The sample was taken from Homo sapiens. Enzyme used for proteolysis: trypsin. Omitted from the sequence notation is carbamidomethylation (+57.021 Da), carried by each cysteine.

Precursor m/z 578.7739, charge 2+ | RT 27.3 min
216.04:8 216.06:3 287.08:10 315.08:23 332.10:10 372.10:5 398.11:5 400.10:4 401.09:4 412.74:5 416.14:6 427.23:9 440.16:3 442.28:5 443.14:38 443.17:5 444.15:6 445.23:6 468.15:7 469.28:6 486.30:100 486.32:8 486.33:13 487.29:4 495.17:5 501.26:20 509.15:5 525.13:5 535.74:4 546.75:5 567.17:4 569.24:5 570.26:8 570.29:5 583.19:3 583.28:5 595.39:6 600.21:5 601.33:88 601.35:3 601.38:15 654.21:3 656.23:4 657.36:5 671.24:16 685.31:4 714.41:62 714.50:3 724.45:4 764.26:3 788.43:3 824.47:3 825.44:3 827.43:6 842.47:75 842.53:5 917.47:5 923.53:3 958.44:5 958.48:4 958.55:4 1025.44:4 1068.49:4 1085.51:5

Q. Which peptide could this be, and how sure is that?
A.
1. AY(ph)QIDPTLR | near certain

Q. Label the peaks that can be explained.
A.
ion	m/z
y(4)	486.30
y(5)	601.33
y(7)	842.47
y(6)	714.41
b(3)	443.14
b(2)	315.08
b(5)	671.24
a(2)	287.08
imm Y(ph)	216.04
p-NH3++	570.26
y(4)-NH3	469.28
y(8)	1085.51
y(7)-H2O++	412.74
y(8)-NH3	1068.49
y(7)-NH3	825.44
y(7)-H2O	824.47
b(5)-NH3	654.21

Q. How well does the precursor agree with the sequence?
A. Calculated m/z: 578.7735; error: +0.6 ppm.

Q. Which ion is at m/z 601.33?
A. You are looking at y(5) at m/z 601.33, which corresponds to the last 5 residues (DPTLR), charge 1+.

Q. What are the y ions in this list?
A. y4, y5, y6, y7 and y8.